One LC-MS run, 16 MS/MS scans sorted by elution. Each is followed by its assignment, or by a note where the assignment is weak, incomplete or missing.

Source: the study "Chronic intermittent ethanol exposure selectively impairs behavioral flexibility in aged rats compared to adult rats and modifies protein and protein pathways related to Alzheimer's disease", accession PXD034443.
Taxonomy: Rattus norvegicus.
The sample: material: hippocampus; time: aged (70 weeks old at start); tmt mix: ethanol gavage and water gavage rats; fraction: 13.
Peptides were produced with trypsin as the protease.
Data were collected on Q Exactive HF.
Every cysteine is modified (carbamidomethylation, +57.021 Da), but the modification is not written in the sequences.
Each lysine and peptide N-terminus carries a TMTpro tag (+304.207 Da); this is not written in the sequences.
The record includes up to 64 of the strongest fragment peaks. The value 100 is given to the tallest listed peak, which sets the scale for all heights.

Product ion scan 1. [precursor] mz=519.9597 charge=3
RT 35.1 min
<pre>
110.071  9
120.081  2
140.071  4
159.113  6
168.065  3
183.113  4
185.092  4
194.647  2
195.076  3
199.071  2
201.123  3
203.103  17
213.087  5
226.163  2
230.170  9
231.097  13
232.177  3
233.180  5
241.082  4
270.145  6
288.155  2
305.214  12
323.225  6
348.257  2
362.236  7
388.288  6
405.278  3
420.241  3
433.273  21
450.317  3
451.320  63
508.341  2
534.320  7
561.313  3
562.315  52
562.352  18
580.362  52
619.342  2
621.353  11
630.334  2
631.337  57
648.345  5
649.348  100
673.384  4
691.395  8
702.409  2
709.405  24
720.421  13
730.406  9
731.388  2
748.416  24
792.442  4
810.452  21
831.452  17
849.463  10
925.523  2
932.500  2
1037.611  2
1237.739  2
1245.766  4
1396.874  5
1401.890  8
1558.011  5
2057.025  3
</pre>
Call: GAESVTEEK [0.99]
Monoisotopic mass: 1556.8543 Da
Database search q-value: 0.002
Precursor neutral mass: 1556.857 Da
Order not fixed by the main ion series: none
Fragment ions: 183.113 (int(VT-H2O)) | 201.123 (int(VT)) | 203.103 (int(TE-CO)) | 213.087 (int(TE-H2O)) | 226.163 (y1++) | 231.097 (int(TE)) | 270.145 (int(SVT-H2O)) | 288.155 (int(SVT)) | 305.214 (intact tag) | 362.236 (b1+) | 405.278 (a2+) | 433.273 (b2+) | 451.320 (y1+) | 534.320 (a3+) | 562.315 (b3+) | 562.352 (y2-H2O+) | 580.362 (y2+) | 621.353 (a4+) | 631.337 (b4-H2O+) | 649.348 (b4+) | 691.395 (y3-H2O+) | 709.405 (y3+) | 720.421 (a5+) | 730.406 (b5-H2O+) | 748.416 (b5+) | 792.442 (y4-H2O+) | 810.452 (y4+) | 831.452 (b6-H2O+) | 849.463 (b6+)

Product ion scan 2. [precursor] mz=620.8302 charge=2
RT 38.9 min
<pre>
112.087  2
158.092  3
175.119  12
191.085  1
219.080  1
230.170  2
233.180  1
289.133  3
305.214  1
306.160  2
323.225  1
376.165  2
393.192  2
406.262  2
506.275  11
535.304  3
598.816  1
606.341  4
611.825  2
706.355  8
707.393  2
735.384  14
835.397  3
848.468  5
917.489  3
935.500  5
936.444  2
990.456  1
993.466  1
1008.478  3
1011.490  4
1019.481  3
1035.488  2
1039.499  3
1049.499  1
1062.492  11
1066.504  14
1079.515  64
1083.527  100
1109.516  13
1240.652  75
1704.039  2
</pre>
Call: TEAELSMR [0.99]
Monoisotopic mass: 1239.6454 Da
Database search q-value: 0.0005
Precursor neutral mass: 1239.646 Da
Order not fixed by the main ion series: none
Fragment ions: 112.087 (imm R-NH3) | 158.092 (y1-NH3+) | 175.119 (y1+) | 289.133 (y2-NH3+) | 305.214 (intact tag) | 306.160 (y2+) | 376.165 (y3-NH3+) | 393.192 (y3+) | 406.262 (b1+) | 506.275 (y4+) | 535.304 (b2+) | 606.341 (b3+) | 611.825 (p-H2O++) | 706.355 (y6+) | 707.393 (a4+) | 735.384 (b4+) | 835.397 (y7+) | 848.468 (b5+) | 917.489 (b6-H2O+) | 935.500 (b6+) | 1240.652 (p+)

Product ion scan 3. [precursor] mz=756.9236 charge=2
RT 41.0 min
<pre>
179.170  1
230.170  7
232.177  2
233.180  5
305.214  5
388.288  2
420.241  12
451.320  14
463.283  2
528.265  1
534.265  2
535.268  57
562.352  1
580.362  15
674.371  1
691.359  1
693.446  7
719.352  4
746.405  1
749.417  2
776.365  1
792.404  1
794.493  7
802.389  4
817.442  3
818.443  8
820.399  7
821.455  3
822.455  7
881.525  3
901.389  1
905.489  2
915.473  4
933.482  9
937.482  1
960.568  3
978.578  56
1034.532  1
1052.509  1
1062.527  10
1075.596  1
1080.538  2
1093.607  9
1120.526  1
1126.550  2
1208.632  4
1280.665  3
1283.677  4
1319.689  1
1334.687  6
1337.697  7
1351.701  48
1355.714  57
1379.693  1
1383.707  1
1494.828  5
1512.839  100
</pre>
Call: DDPSTIEK [0.99]
Monoisotopic mass: 1511.8328 Da
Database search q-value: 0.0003
Precursor neutral mass: 1511.833 Da
Order not fixed by the main ion series: none
Fragment ions: 305.214 (intact tag) | 420.241 (b1+) | 451.320 (y1+) | 528.265 (int(PSTIE)) | 535.268 (b2+) | 562.352 (y2-H2O+) | 580.362 (y2+) | 691.359 (a4+) | 693.446 (y3+) | 719.352 (b4+) | 792.404 (a5+) | 794.493 (y4+) | 802.389 (b5-H2O+) | 820.399 (b5+) | 881.525 (y5+) | 905.489 (a6+) | 915.473 (b6-H2O+) | 933.482 (b6+) | 960.568 (y6-H2O+) | 978.578 (y6+) | 1034.532 (a7+) | 1062.527 (b7+) | 1075.596 (y7-H2O+) | 1093.607 (y7+) | 1512.839 (p+)

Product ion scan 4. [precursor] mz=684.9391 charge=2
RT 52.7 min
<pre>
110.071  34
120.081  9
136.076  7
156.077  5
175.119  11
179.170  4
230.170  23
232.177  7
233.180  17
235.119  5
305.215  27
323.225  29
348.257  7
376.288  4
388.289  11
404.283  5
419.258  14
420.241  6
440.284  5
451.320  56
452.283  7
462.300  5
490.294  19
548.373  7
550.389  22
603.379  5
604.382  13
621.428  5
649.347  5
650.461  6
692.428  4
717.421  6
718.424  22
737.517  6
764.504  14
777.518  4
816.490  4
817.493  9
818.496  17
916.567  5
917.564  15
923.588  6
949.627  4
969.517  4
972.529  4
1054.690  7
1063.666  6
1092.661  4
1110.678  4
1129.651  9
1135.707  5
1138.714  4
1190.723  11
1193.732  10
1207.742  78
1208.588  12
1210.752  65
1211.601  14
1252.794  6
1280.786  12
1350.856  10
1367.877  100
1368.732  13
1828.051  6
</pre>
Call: TSVGVGLK [0.90]
Monoisotopic mass: 1367.8633 Da
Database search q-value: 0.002
Precursor neutral mass: 1367.864 Da
Order not fixed by the main ion series: T1-V3, G4-V5, G6-L7
Fragment ions: 305.215 (intact tag) | 451.320 (y1+) | 621.428 (y3+) | 777.518 (y5+)

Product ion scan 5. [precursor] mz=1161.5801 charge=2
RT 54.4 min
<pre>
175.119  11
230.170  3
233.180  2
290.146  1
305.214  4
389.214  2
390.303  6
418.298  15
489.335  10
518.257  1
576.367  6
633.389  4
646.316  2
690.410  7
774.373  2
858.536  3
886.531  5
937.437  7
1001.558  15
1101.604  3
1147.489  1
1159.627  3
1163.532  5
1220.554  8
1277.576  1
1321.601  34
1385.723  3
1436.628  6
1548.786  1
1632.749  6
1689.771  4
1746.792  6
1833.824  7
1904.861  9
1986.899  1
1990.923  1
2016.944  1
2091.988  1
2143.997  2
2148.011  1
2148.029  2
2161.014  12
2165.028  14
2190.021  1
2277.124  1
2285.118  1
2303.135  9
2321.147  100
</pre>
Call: LASGGPVDTGPEYQQEVDR [0.99]
Monoisotopic mass: 2321.1460 Da
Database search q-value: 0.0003
Precursor neutral mass: 2321.146 Da
Order not fixed by the main ion series: P6-V7, P11-E12
Fragment ions: 175.119 (y1+) | 290.146 (y2+) | 305.214 (intact tag) | 389.214 (y3+) | 390.303 (a1+) | 418.298 (b1+) | 489.335 (b2+) | 518.257 (y4+) | 576.367 (b3+) | 633.389 (b4+) | 646.316 (y5+) | 690.410 (b5+) | 774.373 (y6+) | 858.536 (a7+) | 886.531 (b7+) | 937.437 (y7+) | 1001.558 (b8+) | 1159.627 (b10+) | 1163.532 (y9+) | 1220.554 (y10+) | 1321.601 (y11+) | 1385.723 (b12+) | 1436.628 (y12+) | 1548.786 (b13+) | 1632.749 (y14+) | 1689.771 (y15+) | 1746.792 (y16+) | 1833.824 (y17+) | 1904.861 (y18+) | 2148.029 (b18+)

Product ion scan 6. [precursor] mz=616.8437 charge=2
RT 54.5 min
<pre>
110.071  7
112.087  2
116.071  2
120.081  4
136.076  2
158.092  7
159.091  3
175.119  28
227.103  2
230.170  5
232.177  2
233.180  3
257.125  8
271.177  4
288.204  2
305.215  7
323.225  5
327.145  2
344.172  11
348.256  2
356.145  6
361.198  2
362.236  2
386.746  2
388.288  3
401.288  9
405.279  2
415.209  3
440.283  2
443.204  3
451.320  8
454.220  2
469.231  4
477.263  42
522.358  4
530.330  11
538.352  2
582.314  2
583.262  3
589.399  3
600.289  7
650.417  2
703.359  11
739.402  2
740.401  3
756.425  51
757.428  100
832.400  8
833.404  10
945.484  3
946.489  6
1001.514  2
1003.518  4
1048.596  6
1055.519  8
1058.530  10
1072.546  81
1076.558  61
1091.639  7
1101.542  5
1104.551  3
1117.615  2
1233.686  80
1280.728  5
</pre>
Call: GDPEELLR [0.99]
Monoisotopic mass: 1231.6733 Da
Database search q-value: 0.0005
Precursor neutral mass: 1231.673 Da
Order not fixed by the main ion series: P3-E4
Fragment ions: 112.087 (imm R-NH3) | 158.092 (y1-NH3+) | 175.119 (y1+) | 271.177 (y2-NH3+) | 288.204 (y2+) | 305.215 (intact tag) | 356.145 (int(PEE)) | 362.236 (b1+) | 401.288 (y3+) | 469.231 (int(PEEL)) | 477.263 (b2+) | 530.330 (y4+) | 582.314 (int(PEELL)) | 703.359 (b4+) | 739.402 (y6-NH3+) | 756.425 (y6+) | 832.400 (b5+) | 945.484 (b6+)

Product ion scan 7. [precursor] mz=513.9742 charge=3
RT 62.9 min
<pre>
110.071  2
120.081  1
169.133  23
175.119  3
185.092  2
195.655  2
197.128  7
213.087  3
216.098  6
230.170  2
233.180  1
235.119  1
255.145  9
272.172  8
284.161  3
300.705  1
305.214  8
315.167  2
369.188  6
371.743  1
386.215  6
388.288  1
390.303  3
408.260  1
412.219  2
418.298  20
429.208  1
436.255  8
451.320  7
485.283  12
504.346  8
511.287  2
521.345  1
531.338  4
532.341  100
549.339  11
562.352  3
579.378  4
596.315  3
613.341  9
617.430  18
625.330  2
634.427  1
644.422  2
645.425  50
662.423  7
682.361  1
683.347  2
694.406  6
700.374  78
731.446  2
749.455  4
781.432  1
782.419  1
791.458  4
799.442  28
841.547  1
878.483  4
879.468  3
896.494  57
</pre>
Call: MLLSPDQK [0.90]
Monoisotopic mass: 1538.8987 Da
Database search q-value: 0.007
Precursor neutral mass: 1538.901 Da
Order not fixed by the main ion series: none
Fragment ions: 305.214 (intact tag) | 408.260 (a1+) | 436.255 (b1+) | 451.320 (y1+) | 521.345 (a2+) | 549.339 (b2+) | 562.352 (y2-NH3+) | 579.378 (y2+) | 634.427 (a3+) | 662.423 (b3+) | 694.406 (y3+) | 731.446 (b4-H2O+) | 749.455 (b4+) | 791.458 (y4+) | 878.483 (y5+)

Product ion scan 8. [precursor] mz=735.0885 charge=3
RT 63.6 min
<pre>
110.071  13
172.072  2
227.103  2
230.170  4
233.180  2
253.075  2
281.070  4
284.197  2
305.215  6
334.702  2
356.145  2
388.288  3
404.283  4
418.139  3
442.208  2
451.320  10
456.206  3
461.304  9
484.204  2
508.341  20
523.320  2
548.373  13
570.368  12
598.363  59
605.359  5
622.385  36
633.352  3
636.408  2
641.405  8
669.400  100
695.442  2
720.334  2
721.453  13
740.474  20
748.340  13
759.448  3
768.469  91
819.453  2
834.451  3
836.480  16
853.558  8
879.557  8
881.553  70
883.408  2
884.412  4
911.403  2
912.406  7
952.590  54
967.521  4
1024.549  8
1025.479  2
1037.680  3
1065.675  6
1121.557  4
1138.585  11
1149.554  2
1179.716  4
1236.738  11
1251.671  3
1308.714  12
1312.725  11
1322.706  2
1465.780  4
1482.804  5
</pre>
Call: VGHAVLAINGMDVNGK [0.99]
Monoisotopic mass: 2202.2440 Da
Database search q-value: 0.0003
Precursor neutral mass: 2202.244 Da
Order not fixed by the main ion series: none
Fragment ions: 110.071 (imm H) | 172.072 (int(NG)) | 284.197 (int(AVL)) | 305.215 (intact tag) | 404.283 (b1+) | 418.139 (int(NGMD)) | 451.320 (y1+) | 461.304 (b2+) | 508.341 (y2+) | 570.368 (a3+) | 598.363 (b3+) | 605.359 (y3-NH3+) | 622.385 (y3+) | 641.405 (a4+) | 669.400 (b4+) | 721.453 (y4+) | 740.474 (a5+) | 768.469 (b5+) | 819.453 (y5-NH3+) | 836.480 (y5+) | 853.558 (a6+) | 881.553 (b6+) | 952.590 (b7+) | 967.521 (y6+) | 1024.549 (y7+) | 1037.680 (a8+) | 1065.675 (b8+) | 1121.557 (y8-NH3+) | 1138.585 (y8+) | 1179.716 (b9+) | 1236.738 (b10+) | 1251.671 (y9+) | 1322.706 (y10+) | 1465.780 (b12-NH3+) | 1482.804 (b12+)

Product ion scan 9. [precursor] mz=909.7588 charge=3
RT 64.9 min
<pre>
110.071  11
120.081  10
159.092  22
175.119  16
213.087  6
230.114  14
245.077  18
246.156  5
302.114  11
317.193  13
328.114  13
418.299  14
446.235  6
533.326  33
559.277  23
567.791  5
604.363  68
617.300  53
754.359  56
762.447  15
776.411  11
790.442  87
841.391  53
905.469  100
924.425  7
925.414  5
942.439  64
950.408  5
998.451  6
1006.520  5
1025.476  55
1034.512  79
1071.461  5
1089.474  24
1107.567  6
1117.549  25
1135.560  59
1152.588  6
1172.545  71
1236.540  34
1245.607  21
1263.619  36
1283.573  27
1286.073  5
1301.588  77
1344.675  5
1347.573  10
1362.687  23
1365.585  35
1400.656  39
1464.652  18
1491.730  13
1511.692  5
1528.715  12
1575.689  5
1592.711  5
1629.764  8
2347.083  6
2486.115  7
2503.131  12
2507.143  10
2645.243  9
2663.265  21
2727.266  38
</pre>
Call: LDAWDETQVEFM(ox)TSHGNEAAR [0.99]
Monoisotopic mass: 2726.2567 Da
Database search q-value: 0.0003
Precursor neutral mass: 2726.255 Da
Order not fixed by the main ion series: G16-N17
Fragment ions: 110.071 (imm H) | 120.081 (imm F) | 159.092 (imm W) | 175.119 (y1+) | 230.114 (int(TQ)) | 245.077 (int(DE)) | 246.156 (y2+) | 302.114 (int(WD)) | 317.193 (y3+) | 418.299 (b1+) | 446.235 (y4+) | 533.326 (b2+) | 604.363 (b3+) | 617.300 (y6+) | 754.359 (y7+) | 762.447 (a4+) | 790.442 (b4+) | 841.391 (y8+) | 905.469 (b5+) | 924.425 (y9-H2O+) | 925.414 (y9-NH3+) | 942.439 (y9+) | 1006.520 (a6+) | 1025.476 (y10-CH4SO+) | 1034.512 (b6+) | 1071.461 (y10-H2O+) | 1089.474 (y10+) | 1107.567 (a7+) | 1117.549 (b7-H2O+) | 1135.560 (b7+) | 1172.545 (y11-CH4SO+) | 1236.540 (y11+) | 1245.607 (b8-H2O+) | 1263.619 (b8+) | 1301.588 (y12-CH4SO+) | 1344.675 (b9-H2O+) | 1347.573 (y12-H2O+) | 1362.687 (b9+) | 1365.585 (y12+) | 1400.656 (y13-CH4SO+) | 1464.652 (y13+) | 1491.730 (b10+) | 1528.715 (y14-CH4SO+) | 1575.689 (y14-NH3+) | 1592.711 (y14+) | 1629.764 (y15-CH4SO+) | 2347.083 (b18-CH4SO+) | 2727.266 (p+)

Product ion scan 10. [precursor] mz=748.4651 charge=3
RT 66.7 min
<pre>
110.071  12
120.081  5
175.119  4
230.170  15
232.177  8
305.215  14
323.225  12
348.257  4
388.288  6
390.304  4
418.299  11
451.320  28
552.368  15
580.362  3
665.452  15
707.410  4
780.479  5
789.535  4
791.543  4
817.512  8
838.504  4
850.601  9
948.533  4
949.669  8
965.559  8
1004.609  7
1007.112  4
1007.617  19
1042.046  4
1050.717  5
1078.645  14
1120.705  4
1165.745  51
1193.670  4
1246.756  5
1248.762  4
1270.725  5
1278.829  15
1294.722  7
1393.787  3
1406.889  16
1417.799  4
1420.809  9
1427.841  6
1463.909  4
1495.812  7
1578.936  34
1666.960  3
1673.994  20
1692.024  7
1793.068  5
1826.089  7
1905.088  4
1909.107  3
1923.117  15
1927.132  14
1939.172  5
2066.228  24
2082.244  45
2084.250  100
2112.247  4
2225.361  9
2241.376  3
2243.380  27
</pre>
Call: IKVTDLQGDLTK [0.99]
Monoisotopic mass: 2242.3718 Da
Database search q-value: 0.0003
Precursor neutral mass: 2242.373 Da
Order not fixed by the main ion series: none
Fragment ions: 305.215 (intact tag) | 390.304 (a1+) | 418.299 (b1+) | 451.320 (y1+) | 552.368 (y2+) | 665.452 (y3+) | 780.479 (y4+) | 850.601 (b2+) | 948.533 (y6-NH3+) | 949.669 (b3+) | 965.559 (y6+) | 1050.717 (b4+) | 1078.645 (y7+) | 1165.745 (b5+) | 1193.670 (y8+) | 1278.829 (b6+) | 1294.722 (y9+) | 1393.787 (y10+) | 1406.889 (b7+) | 1463.909 (b8+) | 1578.936 (b9+) | 1692.024 (b10+) | 1793.068 (b11+) | 1826.089 (y11+) | 2243.380 (p+)

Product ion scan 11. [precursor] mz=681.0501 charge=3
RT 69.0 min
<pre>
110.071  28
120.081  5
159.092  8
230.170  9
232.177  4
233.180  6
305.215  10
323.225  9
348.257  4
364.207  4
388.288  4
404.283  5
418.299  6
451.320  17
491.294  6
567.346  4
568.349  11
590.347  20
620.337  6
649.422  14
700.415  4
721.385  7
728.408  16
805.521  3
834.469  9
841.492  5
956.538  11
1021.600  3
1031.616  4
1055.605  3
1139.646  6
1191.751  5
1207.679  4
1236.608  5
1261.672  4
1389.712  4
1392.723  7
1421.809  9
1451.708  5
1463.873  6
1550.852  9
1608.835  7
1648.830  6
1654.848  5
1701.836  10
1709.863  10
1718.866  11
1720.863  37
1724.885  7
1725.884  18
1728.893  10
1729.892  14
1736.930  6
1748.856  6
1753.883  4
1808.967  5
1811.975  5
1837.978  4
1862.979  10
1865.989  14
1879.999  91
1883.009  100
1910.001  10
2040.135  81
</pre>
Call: WETLWSERPTK [0.90]
Monoisotopic mass: 2040.1290 Da
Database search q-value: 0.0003
Precursor neutral mass: 2040.128 Da
Order not fixed by the main ion series: S6-E7, P9-T10
Fragment ions: 159.092 (imm W) | 305.215 (intact tag) | 451.320 (y1+) | 491.294 (b1+) | 620.337 (b2+) | 649.422 (y3+) | 721.385 (b3+) | 805.521 (y4+) | 834.469 (b4+) | 1021.600 (y6+) | 1207.679 (y7+) | 1392.723 (b8+) | 1421.809 (y9+) | 1550.852 (y10+)

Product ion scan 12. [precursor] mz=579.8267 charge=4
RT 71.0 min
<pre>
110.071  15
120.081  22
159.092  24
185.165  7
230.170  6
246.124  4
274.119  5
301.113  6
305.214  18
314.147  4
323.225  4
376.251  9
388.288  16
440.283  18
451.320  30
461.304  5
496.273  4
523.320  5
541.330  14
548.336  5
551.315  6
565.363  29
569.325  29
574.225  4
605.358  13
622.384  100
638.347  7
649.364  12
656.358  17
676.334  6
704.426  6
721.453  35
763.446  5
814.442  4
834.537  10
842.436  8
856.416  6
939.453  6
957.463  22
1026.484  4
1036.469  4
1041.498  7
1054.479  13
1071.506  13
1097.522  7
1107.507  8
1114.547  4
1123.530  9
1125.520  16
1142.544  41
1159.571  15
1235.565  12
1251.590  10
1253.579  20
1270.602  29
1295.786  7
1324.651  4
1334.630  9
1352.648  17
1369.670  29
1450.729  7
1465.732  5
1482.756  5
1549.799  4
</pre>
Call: TYSWDNAQVLLVGNK [0.50]; alternatively TYSWDNAQVILVGNK [0.50]
These differ only by I and L, which have the same mass.
Precursor neutral mass: 2315.278 Da
Fragment ions (first sequence): 159.092 (imm W) | 246.124 (int(SW-CO)) | 274.119 (int(SW)) | 301.113 (int(DNA)) | 305.214 (intact tag) | 314.147 (int(NAQ)) | 451.320 (y1+) | 541.330 (a2+) | 548.336 (y2-NH3+) | 551.315 (b2-H2O+) | 565.363 (y2+) | 569.325 (b2+) | 605.358 (y3-NH3+) | 622.384 (y3+) | 638.347 (b3-H2O+) | 656.358 (b3+) | 704.426 (y4-NH3+) | 721.453 (y4+) | 814.442 (a4+) | 834.537 (y5+) | 842.436 (b4+) | 939.453 (b5-H2O+) | 957.463 (b5+) | 1054.479 (b6-NH3+) | 1071.506 (b6+) | 1114.547 (a7+) | 1125.520 (b7-NH3+) | 1142.544 (b7+) | 1253.579 (b8-NH3+) | 1270.602 (b8+) | 1352.648 (b9-NH3+) | 1369.670 (b9+) | 1465.732 (b10-NH3+) | 1482.756 (b10+)

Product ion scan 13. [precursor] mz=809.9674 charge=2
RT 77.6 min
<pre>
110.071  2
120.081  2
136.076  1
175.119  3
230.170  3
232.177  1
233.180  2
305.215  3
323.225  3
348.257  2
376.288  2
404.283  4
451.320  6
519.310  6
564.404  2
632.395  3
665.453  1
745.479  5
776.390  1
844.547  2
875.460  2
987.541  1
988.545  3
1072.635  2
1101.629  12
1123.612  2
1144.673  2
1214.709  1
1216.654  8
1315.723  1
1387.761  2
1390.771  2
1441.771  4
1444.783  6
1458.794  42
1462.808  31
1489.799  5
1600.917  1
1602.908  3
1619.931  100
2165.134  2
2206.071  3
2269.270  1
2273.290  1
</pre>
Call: VDILVNNAAVMR [0.90]
Monoisotopic mass: 1617.9197 Da
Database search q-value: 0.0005
Precursor neutral mass: 1617.920 Da
Order not fixed by the main ion series: V10-M11
Fragment ions: 175.119 (y1+) | 305.215 (intact tag) | 376.288 (a1+) | 404.283 (b1+) | 519.310 (b2+) | 632.395 (b3+) | 745.479 (b4+) | 844.547 (b5+) | 987.541 (y9+) | 1072.635 (b7+) | 1214.709 (b9+)

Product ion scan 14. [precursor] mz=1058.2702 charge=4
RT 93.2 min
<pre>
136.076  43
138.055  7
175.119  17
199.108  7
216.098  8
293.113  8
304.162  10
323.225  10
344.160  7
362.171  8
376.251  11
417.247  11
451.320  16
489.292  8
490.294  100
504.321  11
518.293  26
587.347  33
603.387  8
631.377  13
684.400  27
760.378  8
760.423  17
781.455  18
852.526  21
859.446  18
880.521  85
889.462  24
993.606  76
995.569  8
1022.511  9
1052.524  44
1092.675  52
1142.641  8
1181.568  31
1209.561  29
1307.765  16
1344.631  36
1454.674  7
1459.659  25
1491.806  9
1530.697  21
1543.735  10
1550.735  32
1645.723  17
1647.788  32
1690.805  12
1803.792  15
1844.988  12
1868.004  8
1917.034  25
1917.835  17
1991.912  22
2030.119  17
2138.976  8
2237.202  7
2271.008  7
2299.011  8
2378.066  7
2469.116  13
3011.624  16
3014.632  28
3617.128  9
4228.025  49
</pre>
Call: ANPPPVLVNTDSLETPTYVNGTDADYEYEEITLER [0.99]
Monoisotopic mass: 4229.0500 Da
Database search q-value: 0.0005
Precursor neutral mass: 4229.052 Da
Order not fixed by the main ion series: N9-T10, D11-T15, P16-V19, G21-T22
Fragment ions: 136.076 (imm Y) | 175.119 (y1+) | 199.108 (int(TP)) | 216.098 (int(NT)) | 293.113 (int(YE)) | 304.162 (y2+) | 344.160 (int(PTY-H2O)) | 362.171 (int(PTY)) | 376.251 (b1+) | 417.247 (y3+) | 490.294 (b2+) | 504.321 (int(PPPVL)) | 518.293 (y4+) | 587.347 (b3+) | 603.387 (int(PPPVLV)) | 631.377 (y5+) | 684.400 (b4+) | 760.423 (y6+) | 781.455 (b5+) | 852.526 (a6+) | 880.521 (b6+) | 889.462 (y7+) | 993.606 (b7+) | 1052.524 (y8+) | 1092.675 (b8+) | 1181.568 (y9+) | 1307.765 (b10+) | 1344.631 (y10+) | 1459.659 (y11+) | 1491.806 (b12-H2O+) | 1530.697 (y12+) | 1645.723 (y13+) | 1803.792 (y15+) | 1917.835 (y16+) | 2378.066 (y20+)

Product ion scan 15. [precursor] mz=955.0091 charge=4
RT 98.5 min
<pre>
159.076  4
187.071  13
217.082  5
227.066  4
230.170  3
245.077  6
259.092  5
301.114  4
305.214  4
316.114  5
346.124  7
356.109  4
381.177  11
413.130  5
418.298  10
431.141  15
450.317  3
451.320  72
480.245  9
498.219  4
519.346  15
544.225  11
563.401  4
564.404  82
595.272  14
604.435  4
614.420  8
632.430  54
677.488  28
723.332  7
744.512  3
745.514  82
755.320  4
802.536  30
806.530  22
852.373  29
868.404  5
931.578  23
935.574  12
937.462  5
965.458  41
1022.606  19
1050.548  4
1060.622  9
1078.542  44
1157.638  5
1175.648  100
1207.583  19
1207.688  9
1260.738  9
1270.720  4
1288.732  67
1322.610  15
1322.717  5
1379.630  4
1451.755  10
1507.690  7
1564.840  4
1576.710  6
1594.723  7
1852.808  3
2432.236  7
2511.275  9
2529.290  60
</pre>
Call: LTIIGEEDLPPGEVDQELIEDGQSEEILK [0.99]
Monoisotopic mass: 3816.0065 Da
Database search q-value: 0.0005
Precursor neutral mass: 3816.007 Da
Order not fixed by the main ion series: P11-L18, G22-Q23
Fragment ions: 159.076 (int(GE-CO)) | 187.071 (int(GE)) | 217.082 (int(SE)) | 227.066 (int(ED-H2O)) | 245.077 (int(ED)) | 259.092 (int(EE)) | 301.114 (int(DGQ)) | 305.214 (intact tag) | 316.114 (int(GEE)) | 346.124 (int(SEE)) | 381.177 (int(PPGE)) | 418.298 (b1+) | 431.141 (int(GEED)) | 451.320 (y1+) | 480.245 (int(PPGEV)) | 498.219 (int(PGEVD)) | 519.346 (b2+) | 564.404 (y2+) | 595.272 (int(PPGEVD)) | 604.435 (a3+) | 614.420 (b3-H2O+) | 632.430 (b3+) | 677.488 (y3+) | 745.514 (b4+) | 802.536 (b5+) | 806.530 (y4+) | 931.578 (b6+) | 935.574 (y5+) | 1022.606 (y6+) | 1060.622 (b7+) | 1157.638 (b8-H2O+) | 1175.648 (b8+) | 1207.688 (y8+) | 1260.738 (a9+) | 1270.720 (b9-H2O+) | 1288.732 (b9+) | 1322.717 (y9+) | 1451.755 (y10+) | 1564.840 (y11+) | 2432.236 (y19+) | 2511.275 (y20-H2O+) | 2529.290 (y20+)

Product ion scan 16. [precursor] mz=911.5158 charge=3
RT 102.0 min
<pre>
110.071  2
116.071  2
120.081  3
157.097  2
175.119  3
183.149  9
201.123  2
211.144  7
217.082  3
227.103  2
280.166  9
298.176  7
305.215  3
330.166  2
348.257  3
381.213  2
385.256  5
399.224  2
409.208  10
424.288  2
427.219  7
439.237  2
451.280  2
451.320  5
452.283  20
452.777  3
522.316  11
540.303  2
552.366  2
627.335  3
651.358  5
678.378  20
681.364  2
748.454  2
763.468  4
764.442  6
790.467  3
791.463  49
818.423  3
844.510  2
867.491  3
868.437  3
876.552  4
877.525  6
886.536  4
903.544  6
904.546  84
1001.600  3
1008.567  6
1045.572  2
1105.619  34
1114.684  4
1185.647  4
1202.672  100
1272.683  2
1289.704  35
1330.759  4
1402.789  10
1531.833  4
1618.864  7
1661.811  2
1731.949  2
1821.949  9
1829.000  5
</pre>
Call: FPELLPLSELSPPMLIEHPLR [0.99]
Monoisotopic mass: 2731.5307 Da
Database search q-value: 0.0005
Precursor neutral mass: 2731.526 Da
Order not fixed by the main ion series: P2-E3, P19-L20
Fragment ions: 110.071 (imm H) | 120.081 (imm F) | 175.119 (y1+) | 183.149 (int(LP-CO)) | 201.123 (int(LS)) | 211.144 (int(LP)) | 217.082 (int(SE)) | 227.103 (int(PE)) | 280.166 (int(PLS-H2O)) | 298.176 (int(PLS)) | 305.215 (intact tag) | 330.166 (int(LSE)) | 385.256 (y3+) | 424.288 (a1+) | 427.219 (int(PLSE)) | 439.237 (int(PPML)) | 452.283 (b1+) | 522.316 (y4+) | 540.303 (int(PLSEL)) | 627.335 (int(PLSELS)) | 651.358 (y5+) | 678.378 (b3+) | 681.364 (int(PPMLIE)) | 763.468 (a4+) | 764.442 (y6+) | 791.463 (b4+) | 876.552 (a5+) | 877.525 (y7+) | 886.536 (b5-H2O+) | 904.546 (b5+) | 1001.600 (b6+) | 1008.567 (y8+) | 1105.619 (y9+) | 1114.684 (b7+) | 1185.647 (y10-NH3+) | 1202.672 (y10+) | 1272.683 (y11-NH3+) | 1289.704 (y11+) | 1330.759 (b9+) | 1402.789 (y12+) | 1531.833 (y13+) | 1618.864 (y14+) | 1731.949 (y15+) | 1829.000 (y16+)